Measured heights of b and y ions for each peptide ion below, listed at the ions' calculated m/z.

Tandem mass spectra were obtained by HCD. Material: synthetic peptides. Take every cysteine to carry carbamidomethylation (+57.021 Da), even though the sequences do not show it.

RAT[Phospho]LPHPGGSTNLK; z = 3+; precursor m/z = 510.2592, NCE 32
• 147.1128   27% (y1)
• 228.1455   6% (b2)
• 260.1969   7% (y2)
• 374.2398   3% (y3)
• 378.6813   13% (b6++)
• 387.2112   100% (y8++)
• 409.1595   4% (b3)
• 455.7407   5% (y9++)
• 504.2671   3% (y10++)
• 522.2436   9% (b4)
• 527.7451   2% (b10++)
• 560.8091   5% (y11++)
• 562.3195   3% (y5)
• 578.2690   2% (b11++)
• 619.3409   12% (y6)
• 635.2904   21% (b12++)
• 676.3624   50% (y7)
• 756.3552   24% (b6)
• 773.4152   80% (y8)

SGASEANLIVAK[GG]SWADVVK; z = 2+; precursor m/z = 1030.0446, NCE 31
• 147.1128   8% (y1)
• 216.0979   12% (b3)
• 246.1812   11% (y2)
• 303.1299   7% (b4)
• 345.2496   7% (y3)
• 432.1725   11% (b5)
• 460.2766   13% (y4)
• 503.2096   12% (b6)
• 531.3137   16% (y5)
• 617.2526   17% (b7)
• 717.3930   18% (y6)
• 730.3366   57% (b8)
• 804.4250   47% (y7)
• 814.4620   4% (y14++)
• 843.4207   24% (b9)
• 942.4891   12% (b10)
• 1013.5262   8% (b11)
• 1046.5629   34% (y8)
• 1117.6000   80% (y9)
• 1216.6685   100% (y10)
• 1329.7526   55% (y11)
• 1442.8365   20% (y12)
• 1556.8795   20% (y13)
• 1627.9166   8% (y14)

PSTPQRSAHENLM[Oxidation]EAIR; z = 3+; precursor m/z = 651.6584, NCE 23
• 286.1397   17% (b3)
• 481.7438   25% (b9++)
• 546.2651   33% (b10++)
• 659.8286   17% (b12++)
• 834.4177   100% (y14++)
• 862.4451   17% (y7)
• 884.9416   33% (y15++)
• 889.9282   17% (b16++)
• 928.4576   33% (y16++)
• 991.4877   8% (y8)

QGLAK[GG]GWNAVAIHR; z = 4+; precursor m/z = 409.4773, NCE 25
• 156.5926   3% (y2++)
• 175.1190   10% (y1)
• 186.0873   10% (b2)
• 213.1346   4% (y3++)
• 248.6532   10% (y4++)
• 298.1874   9% (y5++)
• 299.1714   5% (b3)
• 306.6768   4% (b5++)
• 312.1779   22% (y2)
• 322.8471   2% (y8+++)
• 333.7059   9% (y6++)
• 335.1876   3% (b6++)
• 370.2085   5% (b4)
• 390.7274   39% (y7++)
• 422.5669   4% (y10+++)
• 425.2619   25% (y3)
• 428.2272   5% (b7++)
• 446.2459   2% (y11+++)
• 483.7670   7% (y8++)
• 485.2487   18% (b8++)
• 496.2990   100% (y4)
• 512.2778   27% (y9++)
• 520.7672   3% (b9++)
• 570.3015   2% (b10++)
• 595.3674   32% (y5)
• 612.3464   2% (b5)
• 633.3467   3% (y10++)
• 666.4045   12% (y6)
• 668.8653   3% (y11++)
• 669.3679   6% (b6)
• 780.4475   9% (y7)
• 855.4471   2% (b7)

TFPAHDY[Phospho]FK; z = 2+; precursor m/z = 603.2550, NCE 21
• 147.1128   1% (y1)
• 249.1234   11% (b2)
• 395.1520   1% (y5++)
• 479.1969   100% (y7++)
• 537.2109   2% (y3)
• 552.7311   4% (y8++)
• 554.2722   1% (b5)
• 652.2378   1% (y4)
• 669.2991   1% (b6)
• 789.2968   3% (y5)
• 860.3339   2% (y6)
• 957.3866   27% (y7)
• 1059.3972   1% (b8)

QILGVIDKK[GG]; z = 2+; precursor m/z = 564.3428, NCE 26
• 242.1499   41% (b2)
• 261.1557   10% (y1)
• 355.2340   12% (b3)
• 358.7187   2% (y5++)
• 387.2294   2% (y6++)
• 389.2507   14% (y2)
• 412.2554   4% (b4)
• 443.7715   15% (y7++)
• 504.2776   30% (y3)
• 511.3239   6% (b5)
• 617.3617   79% (y4)
• 716.4301   20% (y5)
• 773.4516   82% (y6)
• 886.5356   100% (y7)
• 999.6197   4% (y8)

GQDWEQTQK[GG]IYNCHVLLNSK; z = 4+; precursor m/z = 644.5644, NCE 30
• 147.1128   22% (y1)
• 186.0873   100% (b2)
• 234.1448   18% (y2)
• 301.1143   29% (b3)
• 348.1878   30% (y3)
• 461.2718   23% (y4)
• 485.7606   13% (y8++)
• 534.9522   13% (y12+++)
• 542.7820   25% (y9++)
• 574.3559   47% (y5)
• 611.3210   21% (y14+++)
• 624.3137   91% (y10++)
• 673.4243   27% (y6)
• 680.8557   85% (y11++)
• 697.0214   14% (y16+++)
• 759.0478   24% (y17+++)
• 797.3901   43% (y18+++)
• 801.9247   60% (y12++)
• 810.4832   18% (y7)
• 865.9540   24% (y13++)
• 916.4778   56% (y14++)
• 970.5139   14% (y8)
• 980.5071   30% (y15++)
• 1045.0284   27% (y16++)
• 1084.5568   20% (y9)
• 1247.6201   21% (y10)
• 1360.7042   11% (y11)